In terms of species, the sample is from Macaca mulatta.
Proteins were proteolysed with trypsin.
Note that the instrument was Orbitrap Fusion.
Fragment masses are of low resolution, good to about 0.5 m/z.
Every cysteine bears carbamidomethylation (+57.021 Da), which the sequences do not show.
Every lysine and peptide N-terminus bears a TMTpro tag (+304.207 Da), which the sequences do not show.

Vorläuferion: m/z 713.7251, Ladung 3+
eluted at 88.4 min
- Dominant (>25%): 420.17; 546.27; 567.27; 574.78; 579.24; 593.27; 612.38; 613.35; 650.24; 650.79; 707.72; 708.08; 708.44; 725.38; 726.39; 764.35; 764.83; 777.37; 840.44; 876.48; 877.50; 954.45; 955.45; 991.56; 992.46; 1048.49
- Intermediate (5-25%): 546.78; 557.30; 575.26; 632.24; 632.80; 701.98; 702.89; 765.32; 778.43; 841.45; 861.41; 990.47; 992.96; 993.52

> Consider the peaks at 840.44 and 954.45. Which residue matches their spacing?
The residue matching the gap of 114.01 is asparagine (N), residue mass 114.04.

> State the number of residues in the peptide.
Its length is 16 residues.

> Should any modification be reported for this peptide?
Modifications to report: none.

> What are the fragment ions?
420.17 [b_1]; 546.27 [y_9^2]; 567.27 [b_2]; 574.78 [y_10^2]; 593.27 [b_8^2]; 612.38 [y_5]; 613.35 [y_5 M+1]; 632.24 [y_11^2]; 650.24 [b_9^2]; 725.38 [y_6]; 726.39 [y_6 M+1]; 764.35 [b_11^2]; 777.37 [b_4]; 778.43 [b_4 M+1]; 840.44 [y_7]; 841.45 [y_7 M+1]; 876.48 [b_5]; 954.45 [y_8]; 955.45 [y_8 M+1]; 991.56 [b_6]; 992.46 [b_6 M+1]; 1048.49 [b_7]

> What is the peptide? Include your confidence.
DFPLVDGHNDLPQVLR
How sure: 0.99

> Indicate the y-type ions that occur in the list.
y5, y6, y7, y8, y9, y10 and y11.